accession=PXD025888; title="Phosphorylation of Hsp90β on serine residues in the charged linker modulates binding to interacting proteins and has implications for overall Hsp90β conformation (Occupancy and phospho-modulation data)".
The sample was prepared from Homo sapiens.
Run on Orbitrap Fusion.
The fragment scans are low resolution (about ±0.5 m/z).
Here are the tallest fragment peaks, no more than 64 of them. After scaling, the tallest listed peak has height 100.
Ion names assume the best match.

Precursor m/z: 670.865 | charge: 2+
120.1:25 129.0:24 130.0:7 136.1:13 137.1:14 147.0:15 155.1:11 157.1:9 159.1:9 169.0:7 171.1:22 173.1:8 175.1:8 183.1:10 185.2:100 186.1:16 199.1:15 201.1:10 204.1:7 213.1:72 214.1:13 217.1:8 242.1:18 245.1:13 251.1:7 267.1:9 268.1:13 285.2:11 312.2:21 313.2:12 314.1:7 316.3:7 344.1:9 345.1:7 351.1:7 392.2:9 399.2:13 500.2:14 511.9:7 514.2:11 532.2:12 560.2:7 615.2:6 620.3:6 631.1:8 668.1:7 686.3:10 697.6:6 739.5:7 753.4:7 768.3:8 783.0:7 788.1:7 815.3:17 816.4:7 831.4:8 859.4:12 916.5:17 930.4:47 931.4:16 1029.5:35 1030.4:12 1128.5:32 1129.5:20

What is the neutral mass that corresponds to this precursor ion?
1339.715 Da, from (m/z − 1.00728) × 2.

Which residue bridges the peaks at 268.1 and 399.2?
They sit 131.1 apart, and that matches methionine (M) (residue mass 131.0).

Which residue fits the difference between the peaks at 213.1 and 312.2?
Spacing 99.1 -> valine (V), residue mass 99.1.

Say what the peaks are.
155.1 [y1], 268.1 [y2], 399.2 [y3], 500.2 [y4], 615.2 [y5], 686.3 [y6], 815.3 [y7], 930.4 [y8], 1029.5 [y9], 1128.5 [y10], 213.1 [b2], 312.2 [b3], 137.1 [y1-18], 251.1 [y2-17], 185.2 [a2], 816.4 [y7 M+1], 931.4 [y8 M+1], 1030.4 [y9 M+1], 1129.5 [y10 M+1]

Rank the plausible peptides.
#1 IVVVDEADTMLK[Label:13C(6)15N(2)] (secure)

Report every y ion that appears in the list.
y1, y2, y3, y4, y5, y6, y7, y8, y9 and y10.

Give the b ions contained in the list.
b2 and b3.